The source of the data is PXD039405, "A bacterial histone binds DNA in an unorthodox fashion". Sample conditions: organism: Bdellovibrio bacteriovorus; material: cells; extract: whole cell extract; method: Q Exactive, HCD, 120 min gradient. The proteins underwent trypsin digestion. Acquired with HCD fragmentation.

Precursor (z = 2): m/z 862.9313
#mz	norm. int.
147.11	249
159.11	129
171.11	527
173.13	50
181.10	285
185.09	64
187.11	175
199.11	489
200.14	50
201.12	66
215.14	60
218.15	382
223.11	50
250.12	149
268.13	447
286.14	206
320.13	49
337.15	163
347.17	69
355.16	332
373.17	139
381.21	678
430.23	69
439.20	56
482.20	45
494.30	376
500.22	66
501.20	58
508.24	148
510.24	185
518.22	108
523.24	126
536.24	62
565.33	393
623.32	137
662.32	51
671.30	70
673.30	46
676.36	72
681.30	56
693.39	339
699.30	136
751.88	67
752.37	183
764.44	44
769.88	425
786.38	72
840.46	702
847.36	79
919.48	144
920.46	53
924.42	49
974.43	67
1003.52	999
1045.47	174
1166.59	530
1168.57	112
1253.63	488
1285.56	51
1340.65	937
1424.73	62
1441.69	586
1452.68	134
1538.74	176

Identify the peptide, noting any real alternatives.
VSPTSSYYFQALYAK (99%)

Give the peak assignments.
147.11	y1
159.11	a2
171.11	PT-CO internal
181.10	PT-H2O internal
185.09	SP internal
187.11	b2
199.11	PT internal
200.14	y2-H2O
201.12	y2-NH3
218.15	y2
268.13	SPT-H2O internal
286.14	SPT internal
347.17	FQA internal
373.17	SPTS internal
381.21	y3
494.30	y4
501.20	SSYY internal
510.24	YFQA internal
565.33	y5
662.32	y11-NH3++
676.36	y6-NH3
693.39	y6
699.30	PTSSYY internal
769.88	y13++
840.46	y7
1003.52	y8
1166.59	y9
1253.63	y10
1340.65	y11
1441.69	y12
1538.74	y13